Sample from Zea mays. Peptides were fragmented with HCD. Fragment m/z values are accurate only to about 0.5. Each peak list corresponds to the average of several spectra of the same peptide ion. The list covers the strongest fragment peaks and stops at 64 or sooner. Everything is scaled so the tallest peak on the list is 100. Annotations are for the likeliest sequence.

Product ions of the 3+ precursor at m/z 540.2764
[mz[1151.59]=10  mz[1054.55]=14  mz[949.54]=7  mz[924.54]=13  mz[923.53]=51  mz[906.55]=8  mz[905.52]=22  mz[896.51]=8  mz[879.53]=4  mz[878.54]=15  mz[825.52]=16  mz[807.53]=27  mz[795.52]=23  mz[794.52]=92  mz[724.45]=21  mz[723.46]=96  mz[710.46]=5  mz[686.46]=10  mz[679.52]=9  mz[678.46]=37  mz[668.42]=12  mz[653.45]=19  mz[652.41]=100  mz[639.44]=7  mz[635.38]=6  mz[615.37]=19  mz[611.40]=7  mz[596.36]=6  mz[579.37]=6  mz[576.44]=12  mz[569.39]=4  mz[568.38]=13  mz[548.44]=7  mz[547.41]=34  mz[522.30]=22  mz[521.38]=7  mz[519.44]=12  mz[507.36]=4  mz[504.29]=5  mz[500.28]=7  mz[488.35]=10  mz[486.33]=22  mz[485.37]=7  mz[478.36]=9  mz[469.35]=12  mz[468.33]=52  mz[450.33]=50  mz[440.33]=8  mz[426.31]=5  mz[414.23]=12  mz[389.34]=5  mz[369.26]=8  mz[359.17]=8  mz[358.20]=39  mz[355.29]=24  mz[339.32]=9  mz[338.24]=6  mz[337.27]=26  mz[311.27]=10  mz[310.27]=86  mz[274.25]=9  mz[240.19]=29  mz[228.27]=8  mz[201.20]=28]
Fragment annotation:
240.19,b2-H2O+
310.27,y2+
337.27,b3-H2O+
355.29,b3+
450.33,b4-H2O+
468.33,b4+
469.35,b4+ M+1
521.38,y4-H2O+
522.30,y4-NH3+
547.41,b5-H2O+
576.44,y10++
635.38,y5-NH3+
652.41,y5+
653.45,y5+ M+1
668.42,a6+
678.46,b6-H2O+
679.52,b6-H2O+ M+1
723.46,y6+
724.45,y6+ M+1
794.52,y7+
795.52,y7+ M+1
807.53,b7-H2O+
825.52,b7+
878.54,b8-H2O+
896.51,b8+
905.52,y8-H2O+
923.53,y8+
924.54,y8+ M+1
949.54,b9-H2O+
1054.55,y9+
1151.59,y10+
Best hit: EKPLPMEAALNDYK
Confidence in the match: very high, 99%
Formula: C72H115N17O23S; Calculated mass: 1617.8072 Da; Matched intensity: 74%; Source protein: 4-hydroxy-7-methoxy-3-oxo-3,4-dihydro-2H-1,4-benzoxazin-2-yl glucoside beta-D-glucosidase 2, chloroplastic (GLU2, Q41761); Residues: 467-480; Protein's organism: Zea mays; Order not fixed by the main ion series: E1-P3, L10-D12, Y13-K14